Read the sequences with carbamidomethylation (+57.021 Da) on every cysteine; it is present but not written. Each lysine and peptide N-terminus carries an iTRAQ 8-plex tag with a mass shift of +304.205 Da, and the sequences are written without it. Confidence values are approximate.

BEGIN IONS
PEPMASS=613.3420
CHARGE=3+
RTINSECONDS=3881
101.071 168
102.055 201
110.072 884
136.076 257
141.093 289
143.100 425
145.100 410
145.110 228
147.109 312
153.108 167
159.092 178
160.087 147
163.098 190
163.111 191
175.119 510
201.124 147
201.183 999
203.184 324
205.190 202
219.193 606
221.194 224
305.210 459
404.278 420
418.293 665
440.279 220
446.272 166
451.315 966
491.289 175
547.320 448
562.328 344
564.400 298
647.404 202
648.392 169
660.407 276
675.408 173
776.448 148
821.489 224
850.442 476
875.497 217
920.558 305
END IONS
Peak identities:
* 175.119 = y1+
* 446.272 = y4+
* 547.320 = y5+
* 660.407 = y6+
* 875.497 = y8+
* 418.293 = b1+
* 648.392 = b3+
* 850.442 = b5+
* 101.071 = imm(Q)
* 102.055 = imm(E)
Proposed peptides:
1. ITESDLSQLTASIR	very strong
Monoisotopic mass: 1837.0100 Da
Precursor error: -3.1 ppm
Explained intensity: 25%
Backbone bonds with an ion: 8 of 13
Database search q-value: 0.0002
Organism: Homo sapiens
Precursor neutral mass: 1837.004 Da
Residues the ladder does not order: T2-E3, S4-D5, S7-Q8, A11-I13

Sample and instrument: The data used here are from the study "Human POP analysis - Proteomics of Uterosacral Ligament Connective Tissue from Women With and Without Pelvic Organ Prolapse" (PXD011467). Taxonomy: Homo sapiens. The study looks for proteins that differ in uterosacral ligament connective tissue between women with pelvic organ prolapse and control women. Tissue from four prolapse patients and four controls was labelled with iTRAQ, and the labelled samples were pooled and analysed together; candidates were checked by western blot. Experimental condition: material: uterosacral ligament connective tissue. enzyme=trypsin. Instrument of acquisition: Q Exactive.